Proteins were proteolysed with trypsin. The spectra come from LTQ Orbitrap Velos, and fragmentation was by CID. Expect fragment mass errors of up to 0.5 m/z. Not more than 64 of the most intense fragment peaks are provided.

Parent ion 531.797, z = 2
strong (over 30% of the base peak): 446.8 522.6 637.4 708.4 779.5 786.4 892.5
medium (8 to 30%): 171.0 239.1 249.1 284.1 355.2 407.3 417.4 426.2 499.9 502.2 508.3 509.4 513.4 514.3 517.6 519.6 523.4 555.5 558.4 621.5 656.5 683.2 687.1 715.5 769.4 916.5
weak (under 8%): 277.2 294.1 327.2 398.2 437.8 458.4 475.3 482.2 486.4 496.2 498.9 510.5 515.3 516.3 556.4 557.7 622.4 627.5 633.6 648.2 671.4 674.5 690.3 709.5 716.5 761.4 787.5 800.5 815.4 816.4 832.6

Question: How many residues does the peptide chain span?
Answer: 10 residues long.

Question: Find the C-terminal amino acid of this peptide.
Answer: K, lysine.

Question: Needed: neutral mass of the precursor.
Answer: Computed: 1061.579 Da. Method: (m/z − 1.00728) × 2.

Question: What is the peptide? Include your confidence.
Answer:
1) AVIAAETLM[Oxidation]K, 99%

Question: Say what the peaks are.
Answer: 294.1: y(2) | 407.3: y(3) | 508.3: y(4) | 637.4: y(5) | 708.4: y(6) | 779.5: y(7) | 892.5: y(8) | 446.8: y(8)^2 | 171.0: b(2) | 284.1: b(3) | 355.2: b(4) | 426.2: b(5) | 555.5: b(6) | 656.5: b(7) | 769.4: b(8) | 916.5: b(9) | 277.2: y(2)-17 | 690.3: y(6)-18 | 761.4: y(7)-18 | 327.2: a(4) | 522.6: prec-18^2 | 556.4: b(6) isotope | 709.5: y(6) isotope

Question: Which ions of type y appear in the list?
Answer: y2, y3, y4, y5, y6, y7 and y8.